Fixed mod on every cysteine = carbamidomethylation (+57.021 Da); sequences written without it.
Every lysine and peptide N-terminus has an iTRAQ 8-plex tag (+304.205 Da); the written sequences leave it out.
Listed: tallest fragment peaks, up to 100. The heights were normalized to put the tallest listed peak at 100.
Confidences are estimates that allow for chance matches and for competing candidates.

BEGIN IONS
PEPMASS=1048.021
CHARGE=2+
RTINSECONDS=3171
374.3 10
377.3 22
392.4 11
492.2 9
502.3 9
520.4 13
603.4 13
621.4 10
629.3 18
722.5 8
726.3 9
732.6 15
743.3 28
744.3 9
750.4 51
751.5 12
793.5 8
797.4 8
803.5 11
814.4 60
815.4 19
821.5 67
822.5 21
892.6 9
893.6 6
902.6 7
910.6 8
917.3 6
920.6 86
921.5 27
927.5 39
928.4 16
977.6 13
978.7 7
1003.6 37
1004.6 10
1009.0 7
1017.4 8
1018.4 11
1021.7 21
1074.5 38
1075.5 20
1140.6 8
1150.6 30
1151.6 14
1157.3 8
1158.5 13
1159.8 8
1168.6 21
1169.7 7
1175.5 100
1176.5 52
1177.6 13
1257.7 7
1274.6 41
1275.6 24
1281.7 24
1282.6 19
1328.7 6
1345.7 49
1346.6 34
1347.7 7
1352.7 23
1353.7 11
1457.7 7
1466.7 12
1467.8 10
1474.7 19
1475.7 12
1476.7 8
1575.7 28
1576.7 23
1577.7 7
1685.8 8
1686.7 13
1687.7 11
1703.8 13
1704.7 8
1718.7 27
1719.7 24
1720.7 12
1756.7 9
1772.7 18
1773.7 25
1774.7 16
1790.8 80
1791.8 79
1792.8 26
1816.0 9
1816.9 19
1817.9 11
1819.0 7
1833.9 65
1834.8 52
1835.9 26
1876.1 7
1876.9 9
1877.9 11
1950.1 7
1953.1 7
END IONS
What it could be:
#1 SQTEAVTFLANHDDSR: very strong
Modified residues: only the fixed ones | Formula: C81[13C]7H139N26[15N]O32 | Monoisotopic mass: 2094.0285 Da | Intensity explained: 71% | Cleavages seen: 14 of 15 | From protein: DNA polymerase delta interacting protein 2 (Poldip2, A0A8I6A984) | Precursor neutral mass: 2094.027 Da | Order taken from the database: S15-R16
Ions assigned: 377.3 y3; 392.4 b1; 492.2 y4; 502.3 b2-H2O; 520.4 b2; 603.4 b3-H2O; 621.4 b3; 629.3 y5; 726.3 y6-NH3; 743.3 y6; 744.3 y6 iso1; 750.4 b4; 751.5 b4 iso1; 793.5 a5; 803.5 b5-H2O; 814.4 y7; 815.4 y7 iso1; 821.5 b5; 822.5 b5 iso1; 892.6 a6; 902.6 b6-H2O; 920.6 b6; 921.5 b6 iso1; 927.5 y8; 928.4 y8 iso1; 1003.6 b7-H2O; 1021.7 b7; 1074.5 y9; 1075.5 y9 iso1; 1140.6 a8; 1150.6 b8-H2O; 1158.5 y10-NH3; 1168.6 b8; 1169.7 b8 iso1; 1175.5 y10; 1176.5 y10 iso1; 1257.7 y11-NH3; 1274.6 y11; 1275.6 y11 iso1; 1281.7 b9; 1282.6 b9 iso1; 1328.7 y12-NH3; 1345.7 y12; 1346.6 y12 iso1; 1352.7 b10; 1353.7 b10 iso1; 1457.7 y13-NH3; 1466.7 b11; 1467.8 b11 iso1; 1474.7 y13; 1475.7 y13 iso1; 1575.7 y14; 1576.7 y14 iso1; 1685.8 y15-H2O; 1703.8 y15; 1704.7 y15 iso1; 1816.0 b14-H2O; 1816.9 b14-NH3; 1817.9 b14-NH3 iso1; 1833.9 b14; 1834.8 b14 iso1

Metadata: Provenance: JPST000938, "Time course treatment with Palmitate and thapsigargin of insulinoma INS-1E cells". The analysed material came from Rattus rattus. Conditions of this sample: material: INS-1E insulinoma cells; strain: INS-1E. Protein cleavage by trypsin. Recorded with CID fragmentation (instrument: LTQ Orbitrap Velos). Fragment m/z values are accurate only to about 0.5.